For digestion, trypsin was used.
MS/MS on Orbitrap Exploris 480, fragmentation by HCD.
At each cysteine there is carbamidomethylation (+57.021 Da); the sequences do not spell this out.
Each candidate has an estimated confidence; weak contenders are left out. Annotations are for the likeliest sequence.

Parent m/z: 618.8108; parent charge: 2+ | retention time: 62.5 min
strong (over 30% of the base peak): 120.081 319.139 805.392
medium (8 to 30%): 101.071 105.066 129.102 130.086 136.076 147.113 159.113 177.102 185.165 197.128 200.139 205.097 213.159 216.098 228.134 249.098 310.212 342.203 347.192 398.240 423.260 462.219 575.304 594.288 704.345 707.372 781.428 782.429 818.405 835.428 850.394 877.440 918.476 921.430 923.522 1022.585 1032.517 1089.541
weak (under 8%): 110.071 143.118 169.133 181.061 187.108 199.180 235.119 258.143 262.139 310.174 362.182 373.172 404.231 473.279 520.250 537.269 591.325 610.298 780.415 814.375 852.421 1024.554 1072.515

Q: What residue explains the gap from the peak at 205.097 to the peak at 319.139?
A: Observed difference: 114.042. Matching residue: asparagine (N). Residue mass: 114.043.

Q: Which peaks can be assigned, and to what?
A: 120.081: immonium F; 129.102: y1-H2O; 130.086: y1-NH3; 147.113: y1; 177.102: a2; 200.139: internal NL-CO; 205.097: b2; 228.134: internal NL; 258.143: y2-H2O; 319.139: b3; 347.192: y3; 462.219: y4; 575.304: y5; 610.298: parent-NH3^2; 704.345: y6; 805.392: y7; 918.476: y8; 1032.517: y9; 1089.541: y10

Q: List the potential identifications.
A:
#1 FGNLTELDAEK (99%)
Probable second peptide in the scan: SVEKDGYAAVQLGFQDK/3 at m/z 618.98, with 187.108: b2; 262.139: y2; 537.269: y4; 594.288: y5; 707.372: y6; 835.428: y7; 850.394: b8; 921.430: b9